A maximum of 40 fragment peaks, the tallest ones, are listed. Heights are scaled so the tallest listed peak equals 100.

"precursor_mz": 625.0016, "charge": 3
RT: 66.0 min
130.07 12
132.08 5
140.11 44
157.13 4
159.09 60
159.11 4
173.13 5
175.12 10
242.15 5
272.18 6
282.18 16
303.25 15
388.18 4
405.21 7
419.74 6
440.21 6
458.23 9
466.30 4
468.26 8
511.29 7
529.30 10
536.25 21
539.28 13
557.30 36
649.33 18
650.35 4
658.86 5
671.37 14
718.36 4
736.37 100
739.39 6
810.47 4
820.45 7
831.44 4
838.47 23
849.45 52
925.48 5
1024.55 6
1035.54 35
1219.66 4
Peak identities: 736.37 y6 | 159.09 imm. W | 849.45 y7 | 557.30 b5 | 1035.54 y8 | 838.47 b7 | 536.25 y4 | 649.33 y5 | 282.18 int. PK[+56.0262] | 539.28 b5-H2O | 529.30 a5 | 175.12 y1 | 458.23 b4 | 468.26 int. PK[+56.0262]W | 405.21 y3 | 820.45 b7-H2O | 1024.55 b8 | 440.21 b4-H2O | 419.74 b7^2 | 242.15 b2 | 658.86 y10^2 | 388.18 y3-NH3 | 1219.66 y9 | 718.36 y6-H2O | 157.13 a1 | 831.44 y7-H2O | 810.47 a7 | 650.35 y10-NH3^2
Best match: [+56.0262]-KGTDVPK[+56.0262]WISIMTER
Estimated probability: 80%
Alternative assignments: K[+56.0262]GTDVPK[+56.0262]WISIMTER (prob. 10%)
Same sequence; the site is what is uncertain.
Neutral mass: 1871.983 Da

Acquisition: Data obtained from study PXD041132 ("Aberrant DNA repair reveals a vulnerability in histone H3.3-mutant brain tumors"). Sample origin: Homo sapiens. The study asks how pediatric glioma histone H3.3 mutations (K27M, G34R, G34V) affect histone modifications alongside aberrant DNA repair. U2OS cells expressing SNAP-tagged wild-type or mutant H3.3 were extracted, and histone bands were profiled for post-translational modifications by label-free LC-MS/MS, with solvent blanks included. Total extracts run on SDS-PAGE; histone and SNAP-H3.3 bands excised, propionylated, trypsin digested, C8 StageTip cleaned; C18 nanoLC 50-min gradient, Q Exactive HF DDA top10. Sample details: strain: U2OS; material: cells (histone gel bands from total extract). Proteins were proteolysed with trypsin. Which instrument and fragmentation? Q Exactive HF and HCD.